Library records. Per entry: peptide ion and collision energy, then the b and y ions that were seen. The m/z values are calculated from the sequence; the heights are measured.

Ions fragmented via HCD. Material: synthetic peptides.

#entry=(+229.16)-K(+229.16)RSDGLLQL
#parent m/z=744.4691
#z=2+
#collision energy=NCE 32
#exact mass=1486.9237
               m/z Relative intensity              label
--------------------------------------------------------
          260.1605                  5                 y2
          473.2977                100               b4^2
          501.8085                  8               b5^2
          543.3501                  2                 y5
          558.3505                 13               b6^2
          587.4281                  2                 b1
          614.8925                 25               b7^2
          678.9218                 48               b8^2
          901.5101                  1                 y8
          945.5882                  4                 b4
         1115.6937                  2                 b6
         1228.7778                  4                 b7
$$$$

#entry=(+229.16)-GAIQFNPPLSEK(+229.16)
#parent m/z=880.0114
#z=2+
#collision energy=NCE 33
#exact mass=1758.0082
               m/z Relative intensity              label
--------------------------------------------------------
          287.1917                  5                 b1
          358.2288                 29                 b2
          376.2757                 22                 y1
          450.2736                  8               y6^2
          471.3128                 32                 b3
          505.3183                  8                 y2
          592.3503                 16                 y3
          599.3714                 43                 b4
          705.4344                  3                 y4
          746.4398                 26                 b5
          802.4872                 23                 y5
          860.4828                 76                 b6
          899.5400                100                 y6
          957.5355                  5                 b7
         1013.5829                 18                 y7
         1160.6512                 13                 y8
         1167.6724                  3                 b9
         1254.7043                  1                b10
         1288.7098                  7                 y9
         1383.7469                  3                b11
         1401.7939                  3                y10
$$$$

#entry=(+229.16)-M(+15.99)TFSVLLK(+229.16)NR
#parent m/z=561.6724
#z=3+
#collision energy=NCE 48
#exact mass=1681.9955
               m/z Relative intensity              label
--------------------------------------------------------
          175.1190                 78                 y1
          289.1619                 17                 y2
          377.2056                  6                 b1
          436.7976                 12               y5^2
          478.2533                 12                 b2
          486.3318                 14               y6^2
          529.8478                 15               y7^2
          603.3820                100               y8^2
          625.3217                  7                 b3
          646.4198                 14                 y3
          653.9059                 15               y9^2
          712.3537                 10                 b4
          759.5038                 24                 y4
          872.5879                 22                 y5
          971.6563                  7                 y6
         1058.6884                 12                 y7
         1205.7567                  6                 y8
         1306.8044                 13                 y9
$$$$

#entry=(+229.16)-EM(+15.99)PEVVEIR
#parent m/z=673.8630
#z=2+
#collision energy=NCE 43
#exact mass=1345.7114
               m/z Relative intensity              label
--------------------------------------------------------
          175.1190                 74                 y1
          288.2030                100                 y2
          359.2128                 53                 b1
          417.2456                  5                 y3
          506.2482                 12                 b2
          516.3140                  5                 y4
          615.3824                 17                 y5
          732.3436                  7                 b4
          744.4250                  2                 y6
          831.4120                  4                 b5
          841.4778                 23                 y7
          930.4804                  2                 b6
$$$$

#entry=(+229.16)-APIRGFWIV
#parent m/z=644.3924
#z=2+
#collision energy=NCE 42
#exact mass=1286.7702
               m/z Relative intensity              label
--------------------------------------------------------
          118.0863                  6                 y1
          231.1703                 28                 y2
          301.2073                100                 b1
          334.2263                 20               b4^2
          362.7370                 10               b5^2
          398.2601                  8                 b2
          436.2712                 20               b6^2
          494.2924                  8               y8^2
          511.3441                 31                 b3
          529.3109                 34               b7^2
          585.8529                 10               b8^2
          667.4453                  2                 b4
          724.4667                  2                 b5
          777.4406                  5                 y6
          871.5352                 11                 b6
          890.5247                  5                 y7
          987.5775                 50                 y8
         1057.6145                  7                 b7
$$$$

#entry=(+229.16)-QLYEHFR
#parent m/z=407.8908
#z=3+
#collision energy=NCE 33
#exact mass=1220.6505
               m/z Relative intensity              label
--------------------------------------------------------
          120.0811                  2             imm(F)
          175.1190                 31                 y1
          230.1268                 57               y3^2
          294.6481                  3               y4^2
          322.1874                 46                 y2
          358.2288                100                 b1
          376.1797                  3               y5^2
          450.7425                  3               b5^2
          459.2463                 42                 y3
          471.3128                 67                 b2
          588.2889                 26                 y4
          634.3762                 13                 b3
          751.3522                  8                 y5
          763.4188                  8                 b4
          864.4363                  2                 y6
$$$$

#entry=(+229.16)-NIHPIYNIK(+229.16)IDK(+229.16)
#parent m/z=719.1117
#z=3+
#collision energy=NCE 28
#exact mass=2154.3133
               m/z Relative intensity              label
--------------------------------------------------------
          297.6817                  8               b3^2
          344.2131                 60                 b1
          346.2081                  4               b4^2
          376.2757                 67                 y1
          457.2972                 68                 b2
          481.3260                 10               y4^2
          484.2818                  4               b6^2
          491.3027                 18                 y2
          537.8680                  5               y5^2
          594.3561                 74                 b3
          594.8895                  9               y6^2
          597.8453                  4               b8^2
          604.3867                 23                 y3
          676.4211                 17               y7^2
          691.4089                  7                 b4
          732.9631                 10               y8^2
          776.4742                 13               b9^2
          781.4895                100               y9^2
          804.4929                 10                 b5
          833.0162                  7              b10^2
          850.0190                 24              y10^2
          890.5297                 18              b11^2
          906.5610                  4              y11^2
          961.6447                 16                 y4
          967.5563                  6                 b6
         1074.7288                  5                 y5
         1081.5992                  8                 b7
         1188.7716                 12                 y6
         1194.6832                  7                 b8
         1351.8350                  9                 y7
         1561.9718                 19                 y9
$$$$

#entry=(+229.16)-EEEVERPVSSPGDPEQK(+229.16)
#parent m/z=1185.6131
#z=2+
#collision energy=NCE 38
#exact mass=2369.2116
               m/z Relative intensity              label
--------------------------------------------------------
          359.2128                  8                 b1
          376.2757                 20                 y1
          488.2554                 10                 b2
          504.3343                 22                 y2
          617.2980                 23                 b3
          633.3769                  5                 y3
          716.3664                 14                 b4
          730.4297                100                 y4
          763.4122                  3              y12^2
          820.9019                 25              b13^2
          845.4090                 16                 b5
          877.4677                  1              y14^2
          902.4781                  1                 y6
          933.9496                  1              b15^2
          941.9890                  1              y15^2
          999.5308                  8                 y7
         1001.5101                  9                 b6
         1006.5103                  2              y16^2
         1086.5629                  2                 y8
         1173.5948                  2                 y9
         1197.6312                  2                 b8
         1284.6633                  2                 b9
         1369.7161                  4                y11
         1371.6953                  3                b10
         1525.7695                  3                b12
         1640.7965                 60                b13
         1866.8918                  1                b15
$$$$

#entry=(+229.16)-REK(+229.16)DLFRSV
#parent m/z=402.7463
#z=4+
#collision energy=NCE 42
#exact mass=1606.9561
               m/z Relative intensity              label
--------------------------------------------------------
          118.0863                  5                 y1
          193.6393                 11               b1^2
          205.1183                  7                 y2
          258.1606                  6               b2^2
          291.5288                  6               b3^3
          329.8711                100               b4^3
          361.2194                 12                 y3
          367.5658                  5               b5^3
          386.2713                  4                 b1
          436.7896                  3               b3^2
          494.3030                 11               b4^2
          508.2878                 28                 y4
          515.3139                  9                 b2
          547.3320                  4               y7^2
          611.8533                  4               y8^2
          621.3719                 28                 y5
          624.3793                  4               b6^2
          736.3988                  6                 y6
$$$$

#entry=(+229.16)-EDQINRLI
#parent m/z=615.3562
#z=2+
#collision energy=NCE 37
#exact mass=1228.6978
               m/z Relative intensity              label
--------------------------------------------------------
          132.1019                 11                 y1
          245.1860                 11                 y2
          359.2128                 20                 b1
          401.2871                 12                 y3
          474.2397                100                 b2
          493.2668                 92               b6^2
          515.3300                 17                 y4
          549.8089                 18               b7^2
          602.2983                 74                 b3
          628.4141                 13                 y5
          715.3824                 48                 b4
          756.4727                 82                 y6
          829.4253                 20                 b5
          871.4996                 23                 y7
$$$$